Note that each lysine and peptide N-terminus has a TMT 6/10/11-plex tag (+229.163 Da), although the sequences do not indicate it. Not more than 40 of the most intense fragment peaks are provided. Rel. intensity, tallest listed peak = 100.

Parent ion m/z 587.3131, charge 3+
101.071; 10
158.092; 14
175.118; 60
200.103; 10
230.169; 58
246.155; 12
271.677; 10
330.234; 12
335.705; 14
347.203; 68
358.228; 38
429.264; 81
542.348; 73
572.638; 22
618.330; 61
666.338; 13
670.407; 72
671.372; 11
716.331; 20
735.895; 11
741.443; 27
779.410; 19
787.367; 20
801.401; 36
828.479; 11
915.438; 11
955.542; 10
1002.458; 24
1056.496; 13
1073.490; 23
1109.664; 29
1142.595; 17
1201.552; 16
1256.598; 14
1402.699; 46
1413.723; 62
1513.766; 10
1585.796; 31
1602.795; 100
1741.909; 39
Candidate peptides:
1. QALQASQADRDTAR (0.99)
Chemical formula: C68[13C]4H123N24[15N]O26 | Monoisotopic mass: 1758.9176 Da | Precursor error: -0.1 ppm | Matched intensity: 72% | Protein: Cingulin (CGN, A7YH32) | Protein's organism: Canis lupus | Stretches of unproven order: Q7-D9, R10-D11
Interpreted peaks:
101.071; 10 <Q immonium>
158.092; 14 <y1-NH3>
175.118; 60 <y1>
200.103; 10 <QA internal>
230.169; 58 <intact tag>
246.155; 12 <y2>
271.677; 10 <?>
330.234; 12 <a1>
335.705; 14 <?>
347.203; 68 <y3>
358.228; 38 <b1>
429.264; 81 <b2>
542.348; 73 <b3>
572.638; 22 <?>
618.330; 61 <y5>
666.338; 13 <y12^2>
670.407; 72 <b4>
671.372; 11 <?>
716.331; 20 <y6-NH3>
735.895; 11 <?>
741.443; 27 <b5>
779.410; 19 <?>
787.367; 20 <y7-NH3>
801.401; 36 <?>
828.479; 11 <b6>
915.438; 11 <?>
955.542; 10 <?>
1002.458; 24 <y9-NH3>
1056.496; 13 <?>
1073.490; 23 <y10-NH3>
1109.664; 29 <?>
1142.595; 17 <b9>
1201.552; 16 <y11-NH3>
1256.598; 14 <?>
1402.699; 46 <y13>
1413.723; 62 <b11>
1513.766; 10 <?>
1585.796; 31 <b13>
1602.795; 100 <?>
1741.909; 39 <?>

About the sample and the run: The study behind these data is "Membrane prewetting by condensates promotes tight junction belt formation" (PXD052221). Organism: Canis lupus familiaris. Recorded for this sample: strain: MDCK-II. Proteins were proteolysed with trypsin. Spectrometer: Orbitrap Fusion Lumos.